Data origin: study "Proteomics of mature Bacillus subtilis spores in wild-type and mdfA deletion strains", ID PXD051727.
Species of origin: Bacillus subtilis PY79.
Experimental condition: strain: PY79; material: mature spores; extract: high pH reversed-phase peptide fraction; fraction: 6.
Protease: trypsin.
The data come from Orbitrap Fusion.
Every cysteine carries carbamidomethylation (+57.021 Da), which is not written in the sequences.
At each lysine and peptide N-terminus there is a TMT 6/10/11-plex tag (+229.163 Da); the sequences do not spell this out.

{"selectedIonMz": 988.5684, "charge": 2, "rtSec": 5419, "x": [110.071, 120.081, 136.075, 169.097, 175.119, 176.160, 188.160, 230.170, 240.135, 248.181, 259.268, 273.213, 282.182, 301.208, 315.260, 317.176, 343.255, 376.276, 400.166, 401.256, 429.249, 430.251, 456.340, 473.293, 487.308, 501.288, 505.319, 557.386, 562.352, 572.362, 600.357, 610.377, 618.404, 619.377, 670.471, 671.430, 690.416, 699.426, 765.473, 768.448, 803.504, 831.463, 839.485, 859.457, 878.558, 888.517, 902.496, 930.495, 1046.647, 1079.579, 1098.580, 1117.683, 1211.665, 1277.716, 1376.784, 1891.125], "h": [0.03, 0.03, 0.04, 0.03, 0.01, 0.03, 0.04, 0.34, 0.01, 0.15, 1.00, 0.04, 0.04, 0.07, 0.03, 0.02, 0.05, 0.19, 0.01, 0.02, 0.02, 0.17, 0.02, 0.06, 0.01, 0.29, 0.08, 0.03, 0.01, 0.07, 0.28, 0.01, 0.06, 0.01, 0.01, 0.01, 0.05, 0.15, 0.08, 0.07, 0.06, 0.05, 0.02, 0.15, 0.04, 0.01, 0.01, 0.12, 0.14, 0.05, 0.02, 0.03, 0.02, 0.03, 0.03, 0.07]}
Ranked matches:
- AEAVVCAPALFLEK (prob. 0.99)
Modifications: only the fixed ones | Theoretical neutral mass: 1975.1218 Da | Matched intensity: 59% | Bonds covered: 12 of 13 | Protein's organism: Bacillus subtilis | Precursor neutral mass: 1975.122 Da | Order not shown by the fragments: P8-A9
Fragment ions:
imm F 120.081
internal AP 169.097
tag ion 230.170
internal APA 240.135
a_1 273.213
internal PAL 282.182
b_1 301.208
y_1 376.276
internal CAPA 400.166
internal PALF 429.249
b_2 430.251
a_3 473.293
y_2-18 487.308
b_3 501.288
y_2 505.319
a_4 572.362
b_4 600.357
y_3 618.404
a_5 671.430
b_5 699.426
y_4 765.473
a_6 831.463
b_6 859.457
y_5 878.558
a_7 902.496
b_7 930.495
y_7 1046.647
b_9 1098.580
y_8 1117.683
b_10 1211.665
y_9 1277.716
y_10 1376.784